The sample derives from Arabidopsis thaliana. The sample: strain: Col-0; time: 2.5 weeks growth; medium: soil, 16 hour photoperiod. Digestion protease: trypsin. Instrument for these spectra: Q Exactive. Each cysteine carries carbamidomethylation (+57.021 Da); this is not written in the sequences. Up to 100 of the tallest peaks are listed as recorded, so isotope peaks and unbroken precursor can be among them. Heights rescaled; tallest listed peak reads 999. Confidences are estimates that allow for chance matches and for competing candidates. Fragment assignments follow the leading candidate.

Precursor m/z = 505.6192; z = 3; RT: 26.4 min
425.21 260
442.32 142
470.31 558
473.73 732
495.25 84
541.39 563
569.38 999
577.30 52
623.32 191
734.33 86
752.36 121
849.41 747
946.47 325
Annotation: 623.32: y6, 752.36: y7 +E, 849.41: y8 +P, 425.21: y8++, 946.47: y9 +P, 473.73: y9++, 470.31: b4, 569.38: b5 +V, 442.32: a4, 541.39: a5
Potential peptides:
  RTVIVPPEAGYGQK - high
Modifications: none; Monoisotopic mass: 1513.8253 Da; Matched intensity: 95%; Observed mass: 1513.836 Da; Residues the ladder does not order: R1-I4, A9-K14